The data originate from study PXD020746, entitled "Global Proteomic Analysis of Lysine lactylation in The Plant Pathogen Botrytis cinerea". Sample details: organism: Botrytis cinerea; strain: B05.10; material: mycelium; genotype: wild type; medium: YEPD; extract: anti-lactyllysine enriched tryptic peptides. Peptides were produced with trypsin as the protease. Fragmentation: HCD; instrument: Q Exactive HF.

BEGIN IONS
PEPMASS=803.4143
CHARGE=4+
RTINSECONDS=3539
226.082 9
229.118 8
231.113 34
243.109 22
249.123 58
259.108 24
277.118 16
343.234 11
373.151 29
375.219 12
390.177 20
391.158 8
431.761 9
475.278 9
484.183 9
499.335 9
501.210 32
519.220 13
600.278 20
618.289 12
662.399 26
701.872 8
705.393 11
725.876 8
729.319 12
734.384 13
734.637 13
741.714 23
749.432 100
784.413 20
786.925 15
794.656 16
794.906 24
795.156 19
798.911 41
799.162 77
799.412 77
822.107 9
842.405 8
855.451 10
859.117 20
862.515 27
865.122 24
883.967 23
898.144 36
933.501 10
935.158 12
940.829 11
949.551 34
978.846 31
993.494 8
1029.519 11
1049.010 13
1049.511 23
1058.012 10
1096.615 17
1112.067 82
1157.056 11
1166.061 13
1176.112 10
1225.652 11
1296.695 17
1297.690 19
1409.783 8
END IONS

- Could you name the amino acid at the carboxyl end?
  Lysine, written K.

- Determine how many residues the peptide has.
  Peptide length = 27 residues.

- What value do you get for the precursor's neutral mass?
  3209.628 Da, calculated as (m/z − 1.00728) × 4.

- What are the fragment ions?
  343.23 → y3 +PVK
499.34 → y4 +R
662.40 → y5 +Y
749.43 → y6 +S
375.22 → y6^2
862.52 → y7 +I
431.76 → y7^2
949.55 → y8 +S
475.28 → y8^2
1096.62 → y9 +F
1225.65 → y10 +E
1296.70 → y11 +A
1409.78 → y12 +L
705.39 → y12^2
786.93 → y13^2 +Y
855.45 → y14^2 +H
883.97 → y15^2 +G
933.50 → y16^2 +V
1112.07 → y19^2 +PEM
741.71 → y19^3
1176.11 → y20^2 +K
784.41 → y20^3
822.11 → y21^3 +I
865.12 → y22^3 +E
898.14 → y23^3 +V
940.83 → y24^3 +Q
978.85 → y25^3 +N
734.38 → y25^4
277.12 → b2 +EF
391.16 → b3 +N
519.22 → b4 +Q
618.29 → b5 +V
993.49 → b17^2
1058.01 → b18^2 +E
259.11 → b2-H2O
373.15 → b3-H2O
501.21 → b4-H2O
600.28 → b5-H2O
729.32 → b6-H2O
842.41 → b7-H2O
1049.01 → b18-H2O^2
1049.51 → b18-NH3^2
1166.06 → b20-H2O^2
249.12 → a2
798.91 → parent-H2O^4
799.16 → parent-NH3^4
229.12 → int VE
243.11 → int NQ
390.18 → int FNQ
734.64 → y25^4+i
799.41 → parent-NH3^4+i
1297.69 → y11+i

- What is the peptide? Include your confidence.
  EFNQVEIKPEMVGHYLAEFSISYRPVK
Match probability: 0.99